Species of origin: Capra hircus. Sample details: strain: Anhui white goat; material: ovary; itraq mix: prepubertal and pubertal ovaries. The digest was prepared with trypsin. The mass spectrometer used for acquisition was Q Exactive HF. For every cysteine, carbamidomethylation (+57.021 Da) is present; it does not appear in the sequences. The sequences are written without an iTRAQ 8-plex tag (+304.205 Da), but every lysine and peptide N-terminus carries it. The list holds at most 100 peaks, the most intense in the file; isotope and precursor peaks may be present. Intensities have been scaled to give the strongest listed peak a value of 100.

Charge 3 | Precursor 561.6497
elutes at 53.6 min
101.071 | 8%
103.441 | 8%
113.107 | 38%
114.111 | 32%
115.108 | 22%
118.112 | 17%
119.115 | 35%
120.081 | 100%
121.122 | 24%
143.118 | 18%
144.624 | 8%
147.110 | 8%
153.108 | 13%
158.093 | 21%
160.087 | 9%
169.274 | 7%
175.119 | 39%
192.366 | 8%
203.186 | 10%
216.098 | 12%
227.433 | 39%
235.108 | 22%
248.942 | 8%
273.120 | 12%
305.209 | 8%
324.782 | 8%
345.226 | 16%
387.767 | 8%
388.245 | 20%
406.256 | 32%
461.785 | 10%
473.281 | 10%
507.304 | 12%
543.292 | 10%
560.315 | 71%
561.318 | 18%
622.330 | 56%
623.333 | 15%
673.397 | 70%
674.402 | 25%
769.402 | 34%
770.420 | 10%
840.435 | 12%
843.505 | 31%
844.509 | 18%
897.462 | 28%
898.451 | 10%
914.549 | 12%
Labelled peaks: 175.119: y1; 345.226: y3; 473.281: y4; 673.397: y6; 843.505: y8; 914.549: y9; 406.256: b1; 507.304: b2; 622.330: b3; 769.402: b4; 840.435: b5; 897.462: b6; 158.093: y1-NH3; 543.292: y5-NH3; 216.098: int SQ; 273.120: int SQG; 101.071: immonium Q; 305.209: intact tag; 113.107: reporter ion; 114.111: reporter ion; 115.108: reporter ion; 118.112: reporter ion; 119.115: reporter ion; 121.122: reporter ion; 623.333: b3 iso1; 674.402: y6 iso1; 844.509: y8 iso1
Best match: TTN(deam)FAGILSQGLR (prob. 99%)
PTMs: deamidation on N3 | Chemical formula: C67[13C]7H123N20[15N]O23 | Monoisotopic mass: 1681.9306 Da | Share of listed intensity explained: 61% | Backbone bonds with an ion: 10 of 12 | Residues the ladder does not order: L8-S9, G11-L12